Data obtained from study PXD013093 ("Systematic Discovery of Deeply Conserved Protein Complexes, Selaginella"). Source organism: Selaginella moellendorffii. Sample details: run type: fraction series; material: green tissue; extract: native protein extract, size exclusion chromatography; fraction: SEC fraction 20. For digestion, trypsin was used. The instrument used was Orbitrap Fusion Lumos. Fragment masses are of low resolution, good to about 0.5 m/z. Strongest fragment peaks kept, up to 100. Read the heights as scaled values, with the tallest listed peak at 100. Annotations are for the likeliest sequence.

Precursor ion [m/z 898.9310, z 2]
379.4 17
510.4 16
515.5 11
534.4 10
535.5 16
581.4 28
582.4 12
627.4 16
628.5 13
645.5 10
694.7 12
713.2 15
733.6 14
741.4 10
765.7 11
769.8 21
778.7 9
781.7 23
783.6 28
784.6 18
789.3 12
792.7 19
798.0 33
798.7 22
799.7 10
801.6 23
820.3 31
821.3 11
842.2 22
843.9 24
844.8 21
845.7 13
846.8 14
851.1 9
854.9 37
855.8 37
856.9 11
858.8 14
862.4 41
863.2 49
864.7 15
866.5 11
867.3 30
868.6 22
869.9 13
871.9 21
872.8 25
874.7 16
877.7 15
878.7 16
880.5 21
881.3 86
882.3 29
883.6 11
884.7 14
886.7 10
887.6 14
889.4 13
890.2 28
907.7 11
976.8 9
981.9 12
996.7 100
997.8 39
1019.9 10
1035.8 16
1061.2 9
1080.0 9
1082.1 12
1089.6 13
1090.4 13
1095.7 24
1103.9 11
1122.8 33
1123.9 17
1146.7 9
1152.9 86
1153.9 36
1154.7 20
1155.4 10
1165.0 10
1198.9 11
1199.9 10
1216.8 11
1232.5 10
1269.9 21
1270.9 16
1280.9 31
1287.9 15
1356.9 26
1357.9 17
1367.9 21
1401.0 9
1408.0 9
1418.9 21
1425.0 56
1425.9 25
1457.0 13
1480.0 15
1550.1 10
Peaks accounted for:
- y3, 379.4
- y4, 510.4
- y5, 581.4
- y6, 694.7
- y7, 781.7
- y9, 996.7
- y10, 1095.7
- y11, 1152.9
- y12, 1280.9
- y13, 1367.9
- y14, 1425.0
- y14++, 713.2
- y15++, 769.8
- y16++, 798.0
- b7, 645.5
- b9, 801.6
- b12, 1103.9
- b13, 1216.8
- b14, 1287.9
- b15, 1418.9
- b16, 1550.1
- b7-H2O, 627.4
- b9-H2O, 783.6
- b10-H2O, 884.7
- b14-H2O, 1269.9
- b15-H2O, 1401.0
- p-H2O++, 890.2
- y5 13C, 582.4
- y9 13C, 997.8
- y11 13C, 1153.9
- b14-H2O 13C, 1270.9
- y14 13C, 1425.9
Candidate: DSGIGSQGVTNSIAMMTK
Confidence: very high
Modified residues: none; Molecular formula: C72H125N21O28S2; Precursor mass error: +1.7 ppm; Share of listed intensity explained: 41%; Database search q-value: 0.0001; Protein match: NADP-dependent glyceraldehyde-3-phosphate dehydrogenase (SELMODRAFT_270375, D8QWI7); Organism: Selaginella moellendorffii; Precursor neutral mass: 1795.847 Da; Order taken from the database: D1-S2, T10-N11, T17-K18